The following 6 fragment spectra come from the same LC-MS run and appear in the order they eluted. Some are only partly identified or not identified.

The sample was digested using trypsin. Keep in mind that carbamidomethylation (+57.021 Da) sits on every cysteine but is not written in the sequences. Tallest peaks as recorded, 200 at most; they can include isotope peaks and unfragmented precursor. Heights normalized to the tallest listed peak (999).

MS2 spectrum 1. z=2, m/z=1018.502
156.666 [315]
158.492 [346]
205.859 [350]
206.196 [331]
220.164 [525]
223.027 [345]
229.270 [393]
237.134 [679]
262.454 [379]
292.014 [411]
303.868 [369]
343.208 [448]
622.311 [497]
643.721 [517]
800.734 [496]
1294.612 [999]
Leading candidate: VHPVTHAPHGAHGEHEAPR - 0.60
Peak identities: 237.13 [b2+] | 343.21 [y3+] | 1294.61 [y12+]

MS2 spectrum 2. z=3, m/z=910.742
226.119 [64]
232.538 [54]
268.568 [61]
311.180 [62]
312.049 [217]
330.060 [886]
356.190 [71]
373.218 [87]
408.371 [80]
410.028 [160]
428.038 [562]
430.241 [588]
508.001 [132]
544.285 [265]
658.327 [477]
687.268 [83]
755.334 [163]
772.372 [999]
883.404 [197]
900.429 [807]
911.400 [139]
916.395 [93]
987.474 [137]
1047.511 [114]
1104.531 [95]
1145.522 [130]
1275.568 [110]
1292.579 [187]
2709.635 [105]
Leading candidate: LGWSQYHDTGFYGNGFQNNNGPTR - 0.90
Peak identities: 356.19 [y3-NH3+] | 373.22 [y3+] | 430.24 [y4+] | 544.29 [y5+] | 658.33 [y6+] | 755.33 [y7-NH3+] | 772.37 [y7+] | 883.40 [y8-NH3+] | 900.43 [y8+] | 1047.51 [y9+] | 1104.53 [y10+] | 1145.52 [b10+] | 1275.57 [y12+] | 1292.58 [b11+]

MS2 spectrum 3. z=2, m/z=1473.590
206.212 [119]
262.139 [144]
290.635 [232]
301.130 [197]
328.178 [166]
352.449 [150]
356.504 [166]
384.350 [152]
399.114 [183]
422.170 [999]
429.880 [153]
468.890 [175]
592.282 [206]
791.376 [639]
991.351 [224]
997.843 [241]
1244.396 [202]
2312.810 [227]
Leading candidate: NWEEDDGEEYCTAAADLADAQAVCDK - 0.60
Peak identities: 262.14 [y2+] | 301.13 [b2+] | 422.17 [y3+] | 592.28 [y5+] | 791.38 [y7+]

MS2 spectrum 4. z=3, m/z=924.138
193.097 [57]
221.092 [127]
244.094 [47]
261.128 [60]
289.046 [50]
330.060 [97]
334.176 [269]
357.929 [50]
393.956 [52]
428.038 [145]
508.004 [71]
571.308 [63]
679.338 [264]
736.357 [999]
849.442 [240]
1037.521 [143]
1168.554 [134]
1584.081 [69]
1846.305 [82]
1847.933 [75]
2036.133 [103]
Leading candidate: GYLVSGDLVVVTQGDVMSTIGSTNTTR - 0.90
Peak identities: 193.10 [a2+] | 221.09 [b2+] | 334.18 [b3+] | 679.34 [y6+] | 736.36 [y7+] | 849.44 [y8+] | 1037.52 [y10+] | 1168.55 [y11+]

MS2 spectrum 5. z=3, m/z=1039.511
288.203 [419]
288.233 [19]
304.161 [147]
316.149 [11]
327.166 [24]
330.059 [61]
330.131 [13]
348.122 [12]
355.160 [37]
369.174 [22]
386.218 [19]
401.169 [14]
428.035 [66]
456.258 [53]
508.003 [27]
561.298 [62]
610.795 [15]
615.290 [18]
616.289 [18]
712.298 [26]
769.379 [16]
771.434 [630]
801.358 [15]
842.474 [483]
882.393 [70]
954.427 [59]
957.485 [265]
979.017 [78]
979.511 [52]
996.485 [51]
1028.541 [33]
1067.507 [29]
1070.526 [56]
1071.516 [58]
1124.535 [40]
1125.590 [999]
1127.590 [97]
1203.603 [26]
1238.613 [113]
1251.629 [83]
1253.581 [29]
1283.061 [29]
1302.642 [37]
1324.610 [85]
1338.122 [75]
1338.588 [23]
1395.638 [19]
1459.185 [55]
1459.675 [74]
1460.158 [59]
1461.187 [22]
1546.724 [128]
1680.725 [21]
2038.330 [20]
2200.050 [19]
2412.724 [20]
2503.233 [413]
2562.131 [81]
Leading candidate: AIDDVTPGEFDALLLPGGYSPDQLRGDER - 0.60
Peak identities: 304.16 [y2+] | 615.29 [b6+] | 769.38 [b8+] | 979.02 [y18++] | 979.51 [y18++ isotope] | 1067.51 [y9-H2O+] | 1251.63 [y23++] | 1546.72 [y14+]

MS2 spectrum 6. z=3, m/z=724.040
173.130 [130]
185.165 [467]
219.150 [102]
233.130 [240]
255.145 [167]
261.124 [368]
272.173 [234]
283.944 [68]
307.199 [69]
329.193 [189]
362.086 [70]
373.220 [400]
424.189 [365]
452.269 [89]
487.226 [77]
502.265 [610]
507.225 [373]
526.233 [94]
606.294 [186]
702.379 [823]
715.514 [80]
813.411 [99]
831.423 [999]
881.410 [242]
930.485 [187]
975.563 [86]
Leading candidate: LVPYYTVQEFVESLETPR - 0.90
Peak identities: 185.17 [a2+] | 233.13 [int(PY-CO)] | 255.15 [y2-NH3+] | 261.12 [int(PY)] | 272.17 [y2+] | 373.22 [y3+] | 424.19 [int(PYY)] | 502.27 [y4+] | 702.38 [y6+] | 813.41 [y7-H2O+] | 831.42 [y7+] | 930.49 [y8+]